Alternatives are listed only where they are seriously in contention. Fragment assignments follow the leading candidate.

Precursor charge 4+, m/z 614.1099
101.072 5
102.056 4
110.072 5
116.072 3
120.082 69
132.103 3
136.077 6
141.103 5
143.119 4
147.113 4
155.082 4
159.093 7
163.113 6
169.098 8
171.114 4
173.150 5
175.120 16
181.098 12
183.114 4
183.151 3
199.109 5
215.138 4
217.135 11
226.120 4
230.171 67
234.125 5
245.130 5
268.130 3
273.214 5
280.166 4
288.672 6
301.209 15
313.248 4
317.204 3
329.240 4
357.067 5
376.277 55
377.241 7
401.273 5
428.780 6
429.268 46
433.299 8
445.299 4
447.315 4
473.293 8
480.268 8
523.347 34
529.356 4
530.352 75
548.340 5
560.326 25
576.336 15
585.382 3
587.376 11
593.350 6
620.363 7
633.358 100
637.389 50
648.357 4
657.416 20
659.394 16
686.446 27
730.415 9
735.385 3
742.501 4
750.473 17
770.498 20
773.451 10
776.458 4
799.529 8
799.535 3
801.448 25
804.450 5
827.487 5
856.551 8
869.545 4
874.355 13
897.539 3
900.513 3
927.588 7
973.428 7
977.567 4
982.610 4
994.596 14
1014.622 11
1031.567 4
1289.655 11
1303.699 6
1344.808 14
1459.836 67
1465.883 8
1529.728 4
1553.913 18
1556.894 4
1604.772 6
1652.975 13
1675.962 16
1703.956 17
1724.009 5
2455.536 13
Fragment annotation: {"y1 +K(tmt)": 376.277, "y2 +F": 523.347, "y3 +N": 637.389, "y4 +L": 750.473, "y5 +F": 897.539, "y6 +P": 994.596, "y9 +SK(tmt)D": 1553.913, "y10 +V": 1652.975, "y11 +A": 1724.009, "b1 +(tmt)-A": 301.209, "b2 +Q": 429.268, "b3 +F": 576.336, "b4 +G": 633.358, "b5 +P": 730.415, "b6 +A": 801.448, "b7 +V": 900.513, "b9 +SK(tmt)": 1344.808, "b10 +D": 1459.836, "b11 +P": 1556.894, "b12 +F": 1703.956, "y3-NH3": 620.363, "y6-NH3": 977.567, "a1": 273.214, "a2": 401.273, "a3": 548.340, "a6": 773.451, "a12": 1675.962, "internal PA-CO": 141.103, "internal AV-CO": 143.119, "internal GP": 155.082, "internal PA": 169.098, "internal AV": 171.114, "internal PF-CO": 217.135, "internal GPA": 226.120, "internal PF": 245.130, "internal SK(tmt)": 445.299, "internal K(tmt)D": 473.293, "internal SK(tmt)D": 560.326, "internal VSK(tmt)D": 659.394, "internal PAVSK(tmt)D": 827.487, "Imm-Q": 101.072, "Imm-F": 120.082, "intact tag": 230.171}
Possible sequences:
  (tmt)-AQFGPAVSK(tmt)DPFLNFK(tmt) (0.99)
Modifications: a TMT 6/10/11-plex tag on the N-terminus, a TMT 6/10/11-plex tag on K9 and a TMT 6/10/11-plex tag on K16; Formula: C108[13C]12H184N23[15N]3O28; Share of listed intensity explained: 64%; Backbone bonds with an ion: 14 of 15; Source protein: Sulfur oxidation protein (SoxZ) (soxZ, Q0K5U5); Location: 59-74; Taxon: Cupriavidus necator; Observed mass: 2452.410 Da

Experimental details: The sample is from Cupriavidus necator H16. Sample details: strain: H16; material: cells. enzyme=trypsin. Which instrument? Q Exactive. Peaks come from MaxQuant's processed lists, in which most multiply charged fragments are given as 1+.